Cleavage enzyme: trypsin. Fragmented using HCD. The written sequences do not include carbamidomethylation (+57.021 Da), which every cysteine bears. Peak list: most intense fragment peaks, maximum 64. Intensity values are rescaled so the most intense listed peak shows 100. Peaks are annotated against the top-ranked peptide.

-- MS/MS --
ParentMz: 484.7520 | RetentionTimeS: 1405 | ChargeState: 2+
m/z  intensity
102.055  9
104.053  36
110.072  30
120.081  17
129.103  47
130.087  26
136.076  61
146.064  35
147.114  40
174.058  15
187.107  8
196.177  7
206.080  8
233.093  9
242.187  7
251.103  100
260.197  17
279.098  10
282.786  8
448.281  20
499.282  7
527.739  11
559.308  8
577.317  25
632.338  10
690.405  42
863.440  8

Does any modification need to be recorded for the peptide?
No.

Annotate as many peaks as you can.
147.11 y1 +K
260.20 y2 +L
448.28 y4 +TS
577.32 y5 +E
690.41 y6 +I
279.10 b2 +DY
129.10 y1-H2O
130.09 y1-NH3
242.19 y2-H2O
559.31 y5-H2O
251.10 a2
102.06 immonium E
136.08 immonium Y

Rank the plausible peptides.
DYIETSLK 99%

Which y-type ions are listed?
y1, y2, y4, y5 and y6.

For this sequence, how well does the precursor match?
Calculated m/z 484.7504 implies an error of +3.3 ppm.